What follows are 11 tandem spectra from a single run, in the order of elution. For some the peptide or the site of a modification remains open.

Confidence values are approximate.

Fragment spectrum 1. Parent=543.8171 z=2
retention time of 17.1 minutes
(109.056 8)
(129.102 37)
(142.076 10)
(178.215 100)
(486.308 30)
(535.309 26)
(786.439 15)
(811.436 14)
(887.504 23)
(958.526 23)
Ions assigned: y3 = 486.308, y7 = 786.439, y8 = 887.504, y9 = 958.526, y1-H2O = 129.102, precursor-NH3²⁺ = 535.309
Peptide candidates:
- KATGAATPK[+114.0429]K (high, 85%)

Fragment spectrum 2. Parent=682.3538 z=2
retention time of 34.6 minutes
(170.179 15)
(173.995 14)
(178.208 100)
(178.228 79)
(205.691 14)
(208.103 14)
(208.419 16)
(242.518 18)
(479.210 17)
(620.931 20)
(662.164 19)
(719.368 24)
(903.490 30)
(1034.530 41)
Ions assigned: y6 = 719.368, y8 = 903.490, y9 = 1034.530
Peptide candidates:
- SK[+114.0429]MAIQTQQSK (high, 90%)

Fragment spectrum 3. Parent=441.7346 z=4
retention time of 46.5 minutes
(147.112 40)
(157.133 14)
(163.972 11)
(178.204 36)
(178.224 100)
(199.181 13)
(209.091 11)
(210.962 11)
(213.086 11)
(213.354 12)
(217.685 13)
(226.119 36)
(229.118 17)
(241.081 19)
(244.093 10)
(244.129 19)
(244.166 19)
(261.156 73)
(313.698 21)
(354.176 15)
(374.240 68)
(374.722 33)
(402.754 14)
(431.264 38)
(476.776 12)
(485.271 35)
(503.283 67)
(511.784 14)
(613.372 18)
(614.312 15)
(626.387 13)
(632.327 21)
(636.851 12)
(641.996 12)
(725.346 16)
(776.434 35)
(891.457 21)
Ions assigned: y1 = 147.112, y2 = 261.156, y3 = 374.240, y4 = 503.283, y5 = 632.327, b4 = 613.372, b5 = 776.434, y2-NH3 = 244.129, y4-H2O = 485.271, y5-H2O = 614.312, int(ID) = 229.118, int(DQ) = 244.093
Peptide candidates:
- IKEK[+114.0429]YIDQEELNK (high, 95%)
- IK[+114.0429]EKYIDQEELNK (very low, 5%)

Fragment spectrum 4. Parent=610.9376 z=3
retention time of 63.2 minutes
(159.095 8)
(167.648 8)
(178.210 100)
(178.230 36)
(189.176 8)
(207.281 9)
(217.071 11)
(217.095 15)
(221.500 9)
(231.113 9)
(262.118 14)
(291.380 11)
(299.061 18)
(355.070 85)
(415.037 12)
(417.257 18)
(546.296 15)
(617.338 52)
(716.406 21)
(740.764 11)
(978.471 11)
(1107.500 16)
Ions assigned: y2 = 417.257, y3 = 546.296, y4 = 617.338, y5 = 716.406, y7 = 978.471, y8 = 1107.500, b2 = 262.118
Peptide candidates:
- FNADEFEDM[+15.9949]VAEK[+114.0429]R (very high, 99%)

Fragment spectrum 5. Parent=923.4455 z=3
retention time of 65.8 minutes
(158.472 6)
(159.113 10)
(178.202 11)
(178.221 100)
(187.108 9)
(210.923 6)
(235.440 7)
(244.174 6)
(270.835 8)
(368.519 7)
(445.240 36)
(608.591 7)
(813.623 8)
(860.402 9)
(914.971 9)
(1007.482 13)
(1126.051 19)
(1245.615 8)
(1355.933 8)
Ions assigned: y4 = 445.240, y8 = 860.402, y9 = 1007.482, y20²⁺ = 1126.051, b2 = 187.108, a2 = 159.113
Peptide candidates:
- SVTTEPSSLK[+114.0429]SSDTNIFDSNVPSNK (low, 60%)

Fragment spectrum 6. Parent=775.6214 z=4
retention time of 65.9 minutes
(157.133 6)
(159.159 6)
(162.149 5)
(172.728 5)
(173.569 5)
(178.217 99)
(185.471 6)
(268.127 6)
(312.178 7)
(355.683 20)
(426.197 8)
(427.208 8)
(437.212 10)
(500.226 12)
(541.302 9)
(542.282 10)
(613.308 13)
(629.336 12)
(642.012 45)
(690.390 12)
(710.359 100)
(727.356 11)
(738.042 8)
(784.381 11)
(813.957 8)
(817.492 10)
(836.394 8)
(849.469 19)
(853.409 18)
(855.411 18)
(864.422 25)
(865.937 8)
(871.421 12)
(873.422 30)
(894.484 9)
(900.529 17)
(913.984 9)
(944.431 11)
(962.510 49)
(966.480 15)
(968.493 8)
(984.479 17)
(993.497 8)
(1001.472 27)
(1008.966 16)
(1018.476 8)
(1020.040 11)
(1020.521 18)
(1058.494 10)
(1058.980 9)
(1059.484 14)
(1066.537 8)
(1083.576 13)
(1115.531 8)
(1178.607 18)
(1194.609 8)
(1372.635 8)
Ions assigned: y2 = 312.178, y5 = 613.308, y6 = 710.359, y6²⁺ = 355.683, y7 = 873.422, y7²⁺ = 437.212, y8 = 1001.472, y13²⁺ = 864.422, y14²⁺ = 944.431, y15²⁺ = 1008.966, y16²⁺ = 1058.494, b6 = 541.302, b8 = 784.381, b9 = 871.421, b11 = 1083.576, b13 = 1372.635, y7-H2O = 855.411, b3-H2O = 268.127, b9-H2O = 853.409, b10-H2O = 966.480, b11-NH3 = 1066.537, b12-H2O = 1194.609, int(C[+57.0215]PK[+114.0429]) = 500.226, int(PK[+114.0429]C[+57.0215]NI) = 727.356
Peptide candidates:
- SPTAALNESLVEC[+57.0215]PK[+114.0429]C[+57.0215]NIQYPATEHR (high, 90%)

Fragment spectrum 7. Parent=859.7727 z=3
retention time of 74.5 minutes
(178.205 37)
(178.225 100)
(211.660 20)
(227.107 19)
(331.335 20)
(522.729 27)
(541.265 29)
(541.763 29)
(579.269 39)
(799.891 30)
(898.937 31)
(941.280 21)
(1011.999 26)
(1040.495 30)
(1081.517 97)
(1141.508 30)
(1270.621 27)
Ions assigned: y8 = 1081.517, y8²⁺ = 541.265, b10²⁺ = 579.269, b11 = 1270.621, y8²⁺ 13C = 541.763
Peptide candidates:
- LPTSHTC[+57.0215]FNVLLLPEYSSK[+114.0429]EK (very low, 35%)
- LPTSHTC[+57.0215]FNVLLLPEYSSKEK[+114.0429] (very low, 25%)

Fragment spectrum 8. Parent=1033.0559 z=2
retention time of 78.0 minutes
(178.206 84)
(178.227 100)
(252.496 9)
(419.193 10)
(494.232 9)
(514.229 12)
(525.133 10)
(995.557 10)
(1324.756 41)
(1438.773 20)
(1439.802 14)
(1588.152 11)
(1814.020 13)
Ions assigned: y3 = 419.193, y10 = 1324.756, y11 = 1438.773, b5 = 514.229
Peptide candidates:
- EANQAINPK[+114.0429]LLQLVEDR (high, 90%)

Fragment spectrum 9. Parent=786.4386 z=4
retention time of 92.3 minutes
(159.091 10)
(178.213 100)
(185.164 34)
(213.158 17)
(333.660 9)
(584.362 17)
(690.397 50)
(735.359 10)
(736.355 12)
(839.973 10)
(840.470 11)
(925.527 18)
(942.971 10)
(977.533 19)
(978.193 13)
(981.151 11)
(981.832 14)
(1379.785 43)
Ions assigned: y11²⁺ = 584.362, y13 = 1379.785, y13²⁺ = 690.397, y15²⁺ = 839.973, y27³⁺ = 977.533, b2 = 213.158, a2 = 185.164, immonium W = 159.091, y15²⁺ 13C = 840.470
Peptide candidates:
- VLGSGAFGTVYK[+114.0429]GIWIPDGENVKIPVAIK (low, 60%)

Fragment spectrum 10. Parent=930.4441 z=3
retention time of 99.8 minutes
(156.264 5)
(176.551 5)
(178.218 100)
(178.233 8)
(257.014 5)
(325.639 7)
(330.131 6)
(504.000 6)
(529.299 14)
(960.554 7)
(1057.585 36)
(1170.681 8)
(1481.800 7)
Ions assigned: y7 = 960.554, y8 = 1057.585, y8²⁺ = 529.299, y9 = 1170.681
Peptide candidates:
- GMMDEEGNQFVAYFLPVEETLK[+114.0429]K (low, 50%)
- GMMDEEGNQFVAYFLPVEETLKK[+114.0429] (very low, 10%)

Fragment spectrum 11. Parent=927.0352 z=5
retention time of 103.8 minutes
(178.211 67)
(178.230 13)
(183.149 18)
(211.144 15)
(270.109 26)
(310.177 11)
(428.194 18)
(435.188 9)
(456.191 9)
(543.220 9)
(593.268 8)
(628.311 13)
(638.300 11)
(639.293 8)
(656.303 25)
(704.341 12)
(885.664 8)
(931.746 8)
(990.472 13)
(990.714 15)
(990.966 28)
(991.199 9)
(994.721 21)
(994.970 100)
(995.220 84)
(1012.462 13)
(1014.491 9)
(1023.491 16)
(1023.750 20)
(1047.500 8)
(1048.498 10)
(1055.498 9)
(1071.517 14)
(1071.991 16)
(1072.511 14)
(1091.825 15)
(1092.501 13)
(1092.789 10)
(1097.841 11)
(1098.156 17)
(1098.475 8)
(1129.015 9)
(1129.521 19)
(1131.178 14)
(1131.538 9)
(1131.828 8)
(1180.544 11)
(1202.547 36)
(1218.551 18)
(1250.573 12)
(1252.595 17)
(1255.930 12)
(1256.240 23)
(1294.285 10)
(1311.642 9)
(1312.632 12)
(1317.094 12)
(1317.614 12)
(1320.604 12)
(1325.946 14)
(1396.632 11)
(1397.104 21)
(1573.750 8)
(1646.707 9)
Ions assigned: y2 = 310.177, y5 = 704.341, y8 = 1047.500, y10 = 1311.642, y17²⁺ = 1071.517, y18²⁺ = 1129.015, y19²⁺ = 1202.547, y22²⁺ = 1396.632, y25³⁺ = 1097.841, y29³⁺ = 1255.930, y31³⁺ = 1325.946, b3 = 270.109, b4 = 456.191, b5 = 543.220, b6 = 656.303, b6-H2O = 638.300, a4 = 428.194, a6 = 628.311, y8 13C = 1048.498, y18²⁺ 13C = 1129.521
Peptide candidates:
- GPDWSIPILDFVEQK[+114.0429]C[+57.0215]EVFDDEEESKLTYTEIHQEYK (high, 90%)

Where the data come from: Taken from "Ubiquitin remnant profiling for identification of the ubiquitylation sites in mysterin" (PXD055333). The analysed material came from Homo sapiens. Digestion of the proteins employed trypsin. Tandem mass spectra were obtained on Orbitrap Fusion Lumos by means of HCD fragmentation.